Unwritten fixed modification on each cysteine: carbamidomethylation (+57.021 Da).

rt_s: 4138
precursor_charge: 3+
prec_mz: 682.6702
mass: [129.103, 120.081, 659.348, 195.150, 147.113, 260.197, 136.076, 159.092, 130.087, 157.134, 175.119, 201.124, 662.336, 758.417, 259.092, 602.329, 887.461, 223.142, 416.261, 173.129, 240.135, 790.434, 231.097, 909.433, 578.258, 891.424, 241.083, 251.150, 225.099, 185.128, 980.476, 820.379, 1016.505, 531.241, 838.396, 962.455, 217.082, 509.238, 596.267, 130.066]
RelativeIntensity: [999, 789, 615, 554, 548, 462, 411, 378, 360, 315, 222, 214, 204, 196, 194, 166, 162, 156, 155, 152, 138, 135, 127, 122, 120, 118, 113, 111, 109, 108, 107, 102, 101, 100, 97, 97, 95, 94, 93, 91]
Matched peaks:
147.113 → y1
260.197 → y2
662.336 → y6
790.434 → y7
259.092 → b2
509.238 → b4
596.267 → b5
838.396 → b7
909.433 → b8
980.476 → b9
129.103 → y1-H2O
130.087 → y1-NH3
241.083 → b2-H2O
578.258 → b5-H2O
820.379 → b7-H2O
891.424 → b8-H2O
962.455 → b9-H2O
231.097 → a2
173.129 → int SL-CO
201.124 → int SL
217.082 → int SE
225.099 → int HS
251.150 → int LH
120.081 → F immonium
Possible identities:
- EELHSLEAAFEKSEADLK | 99%
Mods: none; Theoretical neutral mass: 2044.9953 Da; Precursor mass error: -3.2 ppm; Share of listed intensity explained: 59%; Protein match: Peptide chain release factor 1 (prfA, Q73JU6); Taxon: Treponema denticola

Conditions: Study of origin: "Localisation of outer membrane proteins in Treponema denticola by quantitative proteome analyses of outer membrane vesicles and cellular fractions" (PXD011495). The biological source of the sample is Treponema denticola ATCC 35405. Experimental condition: strain: ATCC 35405. The digesting enzyme was trypsin. Acquisition details: instrument Q Exactive, fragmentation HCD.